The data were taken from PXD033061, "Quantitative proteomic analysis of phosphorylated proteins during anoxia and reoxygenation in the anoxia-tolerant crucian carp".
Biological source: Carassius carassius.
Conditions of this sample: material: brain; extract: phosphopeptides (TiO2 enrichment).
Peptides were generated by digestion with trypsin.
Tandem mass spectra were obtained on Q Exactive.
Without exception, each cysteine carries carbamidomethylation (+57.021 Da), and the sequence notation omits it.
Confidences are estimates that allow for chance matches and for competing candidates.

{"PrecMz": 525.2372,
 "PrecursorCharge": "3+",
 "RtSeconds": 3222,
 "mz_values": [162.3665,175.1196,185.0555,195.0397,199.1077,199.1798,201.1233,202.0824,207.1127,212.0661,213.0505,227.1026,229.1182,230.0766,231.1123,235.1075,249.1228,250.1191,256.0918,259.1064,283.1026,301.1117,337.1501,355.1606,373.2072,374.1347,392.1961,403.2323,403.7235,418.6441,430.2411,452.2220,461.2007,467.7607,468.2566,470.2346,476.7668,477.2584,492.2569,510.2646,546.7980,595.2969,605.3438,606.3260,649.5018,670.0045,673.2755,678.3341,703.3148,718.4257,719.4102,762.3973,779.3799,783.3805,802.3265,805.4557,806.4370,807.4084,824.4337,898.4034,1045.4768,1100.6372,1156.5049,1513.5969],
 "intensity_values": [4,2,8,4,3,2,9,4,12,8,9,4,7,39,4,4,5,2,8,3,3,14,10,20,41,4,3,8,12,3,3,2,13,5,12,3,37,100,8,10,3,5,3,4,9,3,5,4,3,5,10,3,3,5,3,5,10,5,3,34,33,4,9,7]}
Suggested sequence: DNAVEFDCIHPEK
Reliability: 99%
Modifications: only the fixed ones
Monoisotopic mass: 1572.6879 Da
Error: +1.2 ppm
Matched intensity: 36%
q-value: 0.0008
Protein: Copine-3 (cpne1, A0A6P6QGT4)
Order not fixed by the main ion series: D1-N2, V4-E5, C8-I9, P11-K13
Peaks accounted for: a2 (202.0824), b2-H2O (212.0661), b2-NH3 (213.0505), b2 (230.0766), b3-H2O (283.1026), b3 (301.1117), y3 (373.2072), y6^2 (392.1961), y4-H2O (492.2569), y4 (510.2646), y5-H2O (605.3438), y5-NH3 (606.3260), y6 (783.3805), y7 (898.4034), y8 (1045.4768), y9-H2O (1156.5049)